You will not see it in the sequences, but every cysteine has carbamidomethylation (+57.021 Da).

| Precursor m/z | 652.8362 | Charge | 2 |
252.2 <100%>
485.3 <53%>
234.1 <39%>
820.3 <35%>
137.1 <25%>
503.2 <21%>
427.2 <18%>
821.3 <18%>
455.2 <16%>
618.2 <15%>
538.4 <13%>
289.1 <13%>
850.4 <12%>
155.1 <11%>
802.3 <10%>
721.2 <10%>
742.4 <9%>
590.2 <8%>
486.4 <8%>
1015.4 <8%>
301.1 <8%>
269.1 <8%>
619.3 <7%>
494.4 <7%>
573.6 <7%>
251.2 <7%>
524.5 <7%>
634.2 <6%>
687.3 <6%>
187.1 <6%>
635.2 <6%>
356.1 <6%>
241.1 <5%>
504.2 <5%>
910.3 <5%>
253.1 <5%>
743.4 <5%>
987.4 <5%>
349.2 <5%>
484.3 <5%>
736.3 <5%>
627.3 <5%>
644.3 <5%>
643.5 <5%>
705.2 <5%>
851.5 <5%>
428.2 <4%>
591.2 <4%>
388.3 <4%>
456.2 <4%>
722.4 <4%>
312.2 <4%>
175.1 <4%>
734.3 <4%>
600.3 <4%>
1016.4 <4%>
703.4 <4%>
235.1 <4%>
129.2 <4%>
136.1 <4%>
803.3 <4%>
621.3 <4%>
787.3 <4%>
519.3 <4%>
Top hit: VSMHYSDPK(+8)PK(+8)
Certainty: almost certain
Modifications: a heavy SILAC label on K9 and a heavy SILAC label on K11
Molecular formula: C45[13C]12H89N11[15N]4O17S
Calculated mass: 1303.6566 Da
Mass error: +1.0 ppm
Backbone bonds with an ion: 9 of 10
Taxon: Homo sapiens
Measured neutral mass: 1303.658 Da
Order not shown by the fragments: V1-S2
Marked peaks: y1+ +K(+8) at 155.1 | y2+ +P at 252.2 | y3+ +K(+8) at 388.3 | y4+ +P at 485.3 | y7+ +YSD at 850.4 | y8+ +H at 987.4 | y8++ at 494.4 | b2+ +VS at 187.1 | b4+ +MH at 455.2 | b5+ +Y at 618.2 | b6+ +S at 705.2 | b7+ +D at 820.3 | y1-H2O+ at 137.1 | y2-H2O+ at 234.1 | b7-H2O+ at 802.3 | a4+ at 427.2 | a5+ at 590.2 | immonium Y at 136.1 | b4+ iso1 at 456.2 | y4+ iso1 at 486.4 | b5+ iso1 at 619.3 | b7-H2O+ iso1 at 803.3 | b7+ iso1 at 821.3 | y7+ iso1 at 851.5

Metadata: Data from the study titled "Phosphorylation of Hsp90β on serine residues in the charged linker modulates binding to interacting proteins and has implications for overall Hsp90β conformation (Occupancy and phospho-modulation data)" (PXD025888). The sample originates from Homo sapiens. MS used: Orbitrap Fusion. MS2 resolution: low (0.5 m/z tolerance).